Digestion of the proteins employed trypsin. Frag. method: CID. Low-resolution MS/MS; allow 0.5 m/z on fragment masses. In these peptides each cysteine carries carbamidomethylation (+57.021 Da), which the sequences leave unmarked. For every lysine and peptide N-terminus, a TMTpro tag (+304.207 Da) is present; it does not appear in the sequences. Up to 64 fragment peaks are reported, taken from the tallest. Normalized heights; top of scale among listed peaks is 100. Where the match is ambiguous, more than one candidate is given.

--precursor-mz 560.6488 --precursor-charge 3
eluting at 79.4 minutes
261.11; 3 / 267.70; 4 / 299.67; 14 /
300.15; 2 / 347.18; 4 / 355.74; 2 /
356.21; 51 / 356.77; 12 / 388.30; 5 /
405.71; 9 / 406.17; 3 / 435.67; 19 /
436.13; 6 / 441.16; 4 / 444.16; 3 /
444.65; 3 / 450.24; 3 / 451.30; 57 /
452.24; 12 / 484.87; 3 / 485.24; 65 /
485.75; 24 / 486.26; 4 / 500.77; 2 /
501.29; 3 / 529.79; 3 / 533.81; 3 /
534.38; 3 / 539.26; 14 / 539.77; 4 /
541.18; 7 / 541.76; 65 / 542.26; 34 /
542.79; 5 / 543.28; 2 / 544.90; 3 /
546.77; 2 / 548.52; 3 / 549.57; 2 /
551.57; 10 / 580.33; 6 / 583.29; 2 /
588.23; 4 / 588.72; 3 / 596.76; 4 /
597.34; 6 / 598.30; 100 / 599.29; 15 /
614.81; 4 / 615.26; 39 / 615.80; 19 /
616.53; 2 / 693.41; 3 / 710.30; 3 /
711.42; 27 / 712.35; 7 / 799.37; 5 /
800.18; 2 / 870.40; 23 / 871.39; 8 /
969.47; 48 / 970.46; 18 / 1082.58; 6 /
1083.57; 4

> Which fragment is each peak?
299.67 is y2(2+), 356.21 is y3(2+), 405.71 is y4(2+), 435.67 is b5(2+), 451.30 is y1, 485.24 is b6(2+), 541.76 is b7(2+), 580.33 is y2-H2O, 583.29 is b2, 598.30 is y2, 599.29 is y2 iso1, 614.81 is y8(2+), 615.80 is b8(2+), 693.41 is y3-H2O, 711.42 is y3, 712.35 is y3 iso1, 799.37 is b4, 800.18 is b4 iso1, 870.40 is b5, 871.39 is b5 iso1, 969.47 is b6, 970.46 is b6 iso1, 1082.58 is b7, 1083.57 is b7 iso1

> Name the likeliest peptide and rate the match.
FMSEAVIM(ox)K
Chance of being right: 0.98

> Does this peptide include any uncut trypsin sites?
Count: 0.